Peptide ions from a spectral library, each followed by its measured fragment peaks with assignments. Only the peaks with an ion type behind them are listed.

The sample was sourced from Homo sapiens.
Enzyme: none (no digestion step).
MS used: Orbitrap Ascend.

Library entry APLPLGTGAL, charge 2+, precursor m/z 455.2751
689.399 [100] b8-H2O+
132.102 [86] y1+
778.447 [84] b9+
707.410 [80] b8+
760.436 [69] b9-H2O+
632.379 [48] b7-H2O+
497.273 [43] internal PLGTGA
750.451 [40] a9+
628.368 [29] y7+
183.150 [27] internal PL-CO
679.415 [26] a8+
203.139 [25] y2+
141.102 [20] a2+
492.319 [19] b5+
282.182 [19] b3+
211.144 [17] internal PL
369.213 [15] internal PLGT
287.135 [13] internal GTGA
549.341 [13] b6+
268.166 [12] internal PLG
169.098 [12] b2+
421.282 [12] internal PLPL
379.235 [12] b4+
464.324 [12] a5+
426.235 [11] internal PLGTG
610.357 [9] y7-H2O+
ID confidence: confident

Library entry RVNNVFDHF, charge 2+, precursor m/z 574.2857
1147.559 [100] precursor+
845.427 [38] b7+
982.484 [16] b8+
110.071 [10] Imm-H
954.493 [8] a8+
303.146 [7] y2+
120.081 [6] Imm-F
730.402 [4] b6+
828.405 [3] b7-NH3+
583.332 [3] b5+
166.086 [3] y1+
555.338 [2] a5+
702.408 [2] a6+
418.174 [2] y3+
ID confidence: confident

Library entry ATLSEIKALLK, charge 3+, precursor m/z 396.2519
1014.659 [100] y9+
187.144 [90] y3++
901.573 [64] y8+
129.102 [56] y1-H2O+
451.291 [51] y8++
572.416 [46] y5+
685.500 [45] y6+
130.087 [32] y1-NH3+
ID confidence: confident